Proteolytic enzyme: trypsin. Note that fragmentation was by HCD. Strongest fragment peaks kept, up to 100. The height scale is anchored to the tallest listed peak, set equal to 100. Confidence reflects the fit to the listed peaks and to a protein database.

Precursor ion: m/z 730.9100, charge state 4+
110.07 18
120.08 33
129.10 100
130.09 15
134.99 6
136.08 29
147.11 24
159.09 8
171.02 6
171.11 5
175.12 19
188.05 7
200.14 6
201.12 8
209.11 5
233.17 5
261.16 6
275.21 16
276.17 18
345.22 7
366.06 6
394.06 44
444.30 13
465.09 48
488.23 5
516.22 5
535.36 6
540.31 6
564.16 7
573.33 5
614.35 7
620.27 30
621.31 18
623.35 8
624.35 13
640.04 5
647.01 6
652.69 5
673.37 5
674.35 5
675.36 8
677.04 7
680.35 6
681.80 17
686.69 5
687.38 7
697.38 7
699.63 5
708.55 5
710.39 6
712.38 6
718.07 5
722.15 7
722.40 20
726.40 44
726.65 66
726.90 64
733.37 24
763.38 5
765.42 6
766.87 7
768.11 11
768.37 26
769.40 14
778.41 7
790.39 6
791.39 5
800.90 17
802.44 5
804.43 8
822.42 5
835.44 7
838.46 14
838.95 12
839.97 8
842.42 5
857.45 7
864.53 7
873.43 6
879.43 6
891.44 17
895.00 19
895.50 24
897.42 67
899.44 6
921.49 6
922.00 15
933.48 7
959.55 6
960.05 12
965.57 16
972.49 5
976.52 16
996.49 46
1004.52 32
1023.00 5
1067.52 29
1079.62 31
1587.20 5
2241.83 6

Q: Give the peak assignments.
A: [(120.08, "Imm-F"), (129.10, "y1-H2O+"), (130.09, "y1-NH3+"), (136.08, "Imm-Y"), (147.11, "y1+"), (275.21, "y2+"), (535.36, "y4+"), (540.31, "y9++"), (614.35, "b11-H2O++"), (620.27, "b5+"), (623.35, "b11++"), (652.69, "b17+++"), (726.40, "prec-H2O++++"), (726.65, "prec-NH3++++"), (726.90, "prec-NH3++++ isotope"), (733.37, "b6+"), (769.40, "b13-H2O++"), (778.41, "b13++"), (790.39, "b7+"), (838.46, "y14++"), (857.45, "b15++"), (864.53, "y7+"), (873.43, "b8-H2O+"), (891.44, "b8+"), (895.00, "y15++"), (895.50, "y15++ isotope"), (921.49, "b16++"), (965.57, "y8+"), (976.52, "a9+"), (1004.52, "b9+"), (1079.62, "y9+")]

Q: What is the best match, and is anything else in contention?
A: RNGYEIGTIKLFYSAKNTSELLFKK (confidence 90%)